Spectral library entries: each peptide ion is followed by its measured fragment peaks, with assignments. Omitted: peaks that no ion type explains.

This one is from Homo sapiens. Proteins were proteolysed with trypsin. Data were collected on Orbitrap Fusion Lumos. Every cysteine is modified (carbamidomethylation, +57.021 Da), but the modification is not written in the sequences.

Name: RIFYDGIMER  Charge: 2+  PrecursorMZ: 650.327
120.0803 ... 16 imm(F)
136.0746 ... 67 imm(Y)
158.0913 ... 10 y1-NH3
175.1175 ... 52 y1
287.1342 ... 14 y2-NH3
424.2167 ... 100 b7-H2O++
605.3020 ... 69 y5
641.8138 ... 48 precursor-NH3++
695.3436 ... 47 b5
752.3671 ... 12 b6
837.4520 ... 16 a7
865.4492 ... 20 b7
996.4952 ... 17 b8
1030.4668 ... 17 y8
1097.5281 ... 11 a9
1125.5261 ... 19 b9
1143.5345 ... 18 y9
ID confidence: very strong